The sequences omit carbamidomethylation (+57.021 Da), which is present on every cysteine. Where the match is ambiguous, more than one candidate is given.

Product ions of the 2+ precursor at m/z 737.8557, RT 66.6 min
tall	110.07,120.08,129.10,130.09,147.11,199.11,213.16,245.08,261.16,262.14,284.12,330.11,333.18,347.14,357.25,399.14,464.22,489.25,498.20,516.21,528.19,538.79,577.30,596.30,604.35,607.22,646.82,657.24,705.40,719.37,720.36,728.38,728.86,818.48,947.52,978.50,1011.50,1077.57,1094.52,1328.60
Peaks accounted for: y1 (147.11), y2 (262.14), y3 (333.18), y4 (464.22), y5 (577.30), y6 (705.40), y7 (818.48), y8 (947.52), y9(2+) (538.79), y10(2+) (596.30), b3 (284.12), b5 (528.19), b6 (657.24), b9 (1011.50), b12 (1328.60), y1-H2O (129.10), y1-NH3 (130.09), internal DE (245.08)
Ranked matches:
1. [Gln->pyro-Glu]-QATDEEIKLMADK	very strong
Modified residues: cyclisation to pyroglutamate on the N-terminus
Formula: C62H103N15O24S
Backbone bonds with an ion: 10 of 12
Order not shown by the fragments: Q1-T3

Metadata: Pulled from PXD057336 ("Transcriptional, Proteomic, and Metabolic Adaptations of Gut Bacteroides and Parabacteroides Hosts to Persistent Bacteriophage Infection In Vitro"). The protease used was trypsin. Acquired on Orbitrap Exploris 480 with HCD.